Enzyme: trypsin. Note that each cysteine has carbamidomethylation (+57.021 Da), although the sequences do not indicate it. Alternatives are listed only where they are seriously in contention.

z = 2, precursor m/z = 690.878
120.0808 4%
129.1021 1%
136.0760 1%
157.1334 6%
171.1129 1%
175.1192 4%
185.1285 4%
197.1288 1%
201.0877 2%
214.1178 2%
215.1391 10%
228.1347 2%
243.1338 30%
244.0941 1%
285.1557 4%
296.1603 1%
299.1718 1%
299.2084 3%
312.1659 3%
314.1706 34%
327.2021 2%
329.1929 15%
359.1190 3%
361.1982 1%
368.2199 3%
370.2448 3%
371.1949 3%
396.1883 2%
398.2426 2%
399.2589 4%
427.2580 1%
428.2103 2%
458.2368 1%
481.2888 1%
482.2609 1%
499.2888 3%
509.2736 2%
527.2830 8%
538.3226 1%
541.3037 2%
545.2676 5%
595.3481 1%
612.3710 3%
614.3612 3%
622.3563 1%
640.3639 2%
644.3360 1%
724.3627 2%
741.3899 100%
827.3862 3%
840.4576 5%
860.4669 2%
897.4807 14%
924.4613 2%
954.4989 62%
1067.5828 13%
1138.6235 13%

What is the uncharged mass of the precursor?
By the relation M = (m/z − 1.00728) × 2, M is 1379.741 Da.

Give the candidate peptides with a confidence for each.
LEAIGGVPVSEPGR
Confidence: 99%

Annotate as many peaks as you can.
175.12 = y(1), 329.19 = y(3), 458.24 = y(4), 545.27 = y(5), 644.34 = y(6), 741.39 = y(7), 371.19 = y(7)^2, 840.46 = y(8), 897.48 = y(9), 954.50 = y(10), 1067.58 = y(11), 1138.62 = y(12), 243.13 = b(2), 314.17 = b(3), 427.26 = b(4), 541.30 = b(6), 640.36 = b(7), 312.17 = y(3)-NH3, 724.36 = y(7)-NH3, 296.16 = b(3)-H2O, 622.36 = b(7)-H2O, 215.14 = a(2), 399.26 = a(4), 612.37 = a(7), 157.13 = AI-CO internal, 171.11 = IG internal, 185.13 = AI internal, 197.13 = VP internal, 201.09 = EA internal, 214.12 = GGV internal, 228.13 = IGG internal, 299.17 = AIGG internal, 327.20 = IGGV internal

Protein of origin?
Snf7-domain-containing protein (SMACR_07161, A0A8S8ZM16), residues 453 to 466.

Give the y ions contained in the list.
y1, y3, y4, y5, y6, y7, y8, y9, y10, y11 and y12.

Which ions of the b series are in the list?
b2, b3, b4, b6 and b7.

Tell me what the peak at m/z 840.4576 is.
The annotation at m/z 840.4576 is y(8), which stands for the last 8 residues (VPVSEPGR), charge 1+.